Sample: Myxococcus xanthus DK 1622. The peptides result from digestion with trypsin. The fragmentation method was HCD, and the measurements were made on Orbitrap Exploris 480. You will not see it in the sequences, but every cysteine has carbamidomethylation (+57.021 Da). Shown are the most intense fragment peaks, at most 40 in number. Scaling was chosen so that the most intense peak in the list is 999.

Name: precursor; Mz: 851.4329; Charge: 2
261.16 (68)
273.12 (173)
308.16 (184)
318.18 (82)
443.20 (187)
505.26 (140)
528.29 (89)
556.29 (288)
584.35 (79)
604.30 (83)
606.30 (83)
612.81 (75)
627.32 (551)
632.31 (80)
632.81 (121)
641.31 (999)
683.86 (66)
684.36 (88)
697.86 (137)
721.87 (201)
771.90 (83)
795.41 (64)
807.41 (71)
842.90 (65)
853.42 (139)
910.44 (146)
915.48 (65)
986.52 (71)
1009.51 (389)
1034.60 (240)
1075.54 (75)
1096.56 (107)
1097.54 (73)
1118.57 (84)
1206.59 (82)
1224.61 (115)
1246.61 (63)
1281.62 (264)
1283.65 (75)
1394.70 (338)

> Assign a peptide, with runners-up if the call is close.
1. AAYHIAPEGVSQGLFAA, firm, 99%

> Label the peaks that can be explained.
- int. LF, 261.16
- int. SQG, 273.12
- y3, 308.16
- int. GLF, 318.18
- b4, 443.20
- b10++, 505.26
- a5, 528.29
- b5, 556.29
- b12++, 612.81
- b6, 627.32
- b13-H2O++, 632.31
- b13-H2O++ 13C, 632.81
- b13++, 641.31
- b14++, 697.86
- y16-NH3++, 807.41
- b8, 853.42
- b9, 910.44
- b10, 1009.51
- y11, 1075.54
- b12-H2O, 1206.59
- b12, 1224.61
- b13, 1281.62
- b14, 1394.70